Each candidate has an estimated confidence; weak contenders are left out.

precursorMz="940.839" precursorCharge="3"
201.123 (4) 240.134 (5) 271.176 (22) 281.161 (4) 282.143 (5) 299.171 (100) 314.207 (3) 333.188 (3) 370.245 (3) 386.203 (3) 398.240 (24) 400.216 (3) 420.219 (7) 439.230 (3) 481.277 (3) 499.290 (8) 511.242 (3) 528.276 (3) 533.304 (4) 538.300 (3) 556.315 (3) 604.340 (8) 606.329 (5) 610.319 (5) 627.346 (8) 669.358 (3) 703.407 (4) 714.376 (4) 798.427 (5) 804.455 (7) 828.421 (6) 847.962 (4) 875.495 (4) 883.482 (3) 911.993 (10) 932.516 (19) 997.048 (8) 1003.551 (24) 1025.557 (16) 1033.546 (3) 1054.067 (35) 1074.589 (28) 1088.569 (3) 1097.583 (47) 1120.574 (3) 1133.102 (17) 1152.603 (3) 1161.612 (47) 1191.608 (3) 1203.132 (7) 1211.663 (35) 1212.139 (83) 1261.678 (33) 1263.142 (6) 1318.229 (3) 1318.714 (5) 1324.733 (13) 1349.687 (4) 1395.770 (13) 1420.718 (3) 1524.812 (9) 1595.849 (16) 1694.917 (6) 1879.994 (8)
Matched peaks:
ion	m/z
y(3) +GTR	333.19
y(4) +S	420.22
y(5) +L	533.30
y(6) +A	604.34
y(7) +V	703.41
y(8) +T	804.46
y(9) +A	875.50
y(10) +G	932.52
y(11) +A	1003.55
y(12) +A	1074.59
y(13) 2+ +H	606.33
y(14) +L	1324.73
y(15) +A	1395.77
y(16) +E	1524.81
y(17) +A	1595.85
y(17) 2+	798.43
y(18) +V	1694.92
y(18) 2+	847.96
y(19) 2+ +A	883.48
y(20) 2+ +G	911.99
y(21) +G	1879.99
y(22) 2+ +I	997.05
y(23) 2+ +G	1025.56
y(24) 2+ +G	1054.07
y(25) 2+ +S	1097.58
y(26) 2+ +A	1133.10
y(27) 2+ +G	1161.61
y(28) 2+ +T	1212.14
y(29) 2+ +V	1261.68
b(3) +NAL	299.17
b(4) +V	398.24
b(5) +T	499.29
b(7) +GA	627.35
b(8) +S	714.38
b(10) +GG	828.42
y(25)-H2O 2+	1088.57
y(27)-H2O 2+	1152.60
y(28)-H2O 2+	1203.13
b(3)-H2O	281.16
b(3)-NH3	282.14
b(5)-H2O	481.28
b(6)-H2O	538.30
b(7)-NH3	610.32
a(3)	271.18
a(4)	370.25
internal VT	201.12
internal LVT	314.21
Call: NALVTGASGGIGGAVAEALHAAGATVALSGTR
Assignment confidence: 0.99
Close rivals: none close
Mods: none | Calculated monoisotopic mass: 2819.4890 Da | Bonds covered: 27 of 31 | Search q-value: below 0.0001 | Source protein: 3-oxoacyl-[acyl-carrier-protein] reductase (Pden_1769, A1B2X2) | Taxon: Paracoccus denitrificans | Observed mass: 2819.495 Da | Residues the ladder does not order: N1-L3, G30-R32

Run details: The analysed material came from Paracoccus denitrificans SD1. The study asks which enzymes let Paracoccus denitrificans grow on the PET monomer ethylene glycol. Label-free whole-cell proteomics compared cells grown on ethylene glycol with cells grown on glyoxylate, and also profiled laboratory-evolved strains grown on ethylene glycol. Sample conditions: material: cells. Digestion enzyme: trypsin. The spectra come from Orbitrap Exploris 480, and fragmentation was by HCD.